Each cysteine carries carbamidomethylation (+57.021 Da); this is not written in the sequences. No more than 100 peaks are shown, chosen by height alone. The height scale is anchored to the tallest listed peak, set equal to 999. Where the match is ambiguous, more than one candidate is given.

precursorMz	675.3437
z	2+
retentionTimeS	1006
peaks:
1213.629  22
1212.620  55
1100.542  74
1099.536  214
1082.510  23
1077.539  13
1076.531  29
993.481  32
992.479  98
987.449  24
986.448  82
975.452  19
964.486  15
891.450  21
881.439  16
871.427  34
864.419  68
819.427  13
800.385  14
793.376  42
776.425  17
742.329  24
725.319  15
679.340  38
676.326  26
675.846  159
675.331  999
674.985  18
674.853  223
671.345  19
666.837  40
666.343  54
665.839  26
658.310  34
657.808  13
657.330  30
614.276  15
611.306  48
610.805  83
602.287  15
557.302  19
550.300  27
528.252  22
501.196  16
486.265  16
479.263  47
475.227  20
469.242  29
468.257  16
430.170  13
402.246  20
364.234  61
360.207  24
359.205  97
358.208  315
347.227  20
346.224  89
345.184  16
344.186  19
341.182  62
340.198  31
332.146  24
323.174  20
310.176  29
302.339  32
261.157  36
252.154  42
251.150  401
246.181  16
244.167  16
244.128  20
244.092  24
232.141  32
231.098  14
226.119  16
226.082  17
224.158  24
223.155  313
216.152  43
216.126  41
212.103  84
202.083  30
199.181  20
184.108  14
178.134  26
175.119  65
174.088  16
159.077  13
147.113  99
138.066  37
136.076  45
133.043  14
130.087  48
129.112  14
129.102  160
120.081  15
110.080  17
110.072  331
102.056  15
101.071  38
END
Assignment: HLLDAENAQPNK
Chance of being right: 50%
Other possibilities: HLIDAENAQPNK (50%)
Observed mass: 1348.673 Da
Annotation, assuming the first:
m/z 147.11: y1
m/z 261.16: y2
m/z 358.21: y3
m/z 486.27: y4
m/z 557.30: y5
m/z 671.35: y6
m/z 800.39: y7
m/z 871.43: y8
m/z 986.45: y9
m/z 1099.54: y10
m/z 1212.62: y11
m/z 251.15: b2
m/z 364.23: b3
m/z 479.26: b4
m/z 550.30: b5
m/z 679.34: b6
m/z 793.38: b7
m/z 864.42: b8
m/z 992.48: b9
m/z 602.29: b11^2+
m/z 129.10: y1-H2O
m/z 130.09: y1-NH3
m/z 244.13: y2-NH3
m/z 340.20: y3-H2O
m/z 341.18: y3-NH3
m/z 468.26: y4-H2O
m/z 469.24: y4-NH3
m/z 1082.51: y10-NH3
m/z 346.22: b3-H2O
m/z 975.45: b9-NH3
m/z 223.16: a2
m/z 964.49: a9
m/z 666.34: parent-H2O^2+
m/z 666.84: parent-NH3^2+
m/z 184.11: int(PN-CO)
m/z 212.10: int(PN)
m/z 226.08: int(EN-H2O)
m/z 226.12: int(QP)
m/z 244.09: int(EN)
m/z 101.07: Q immonium
m/z 102.06: E immonium
m/z 110.07: H immonium
m/z 224.16: a2 iso1
m/z 252.15: b2 iso1
m/z 347.23: b3-H2O iso1
m/z 987.45: y9 iso1
m/z 993.48: b9 iso1
m/z 1100.54: y10 iso1
m/z 1213.63: y11 iso1

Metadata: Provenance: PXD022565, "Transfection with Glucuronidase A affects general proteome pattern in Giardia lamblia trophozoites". Sample from Giardia duodenalis assemblage B. Experimental condition: strain: WBC6; material: trophozoites; genotype: wild type (untransfected); medium: modified TYI-S-33. Proteolytic enzyme: trypsin. The instrument in this experiment was Q Exactive HF; ions were fragmented by HCD.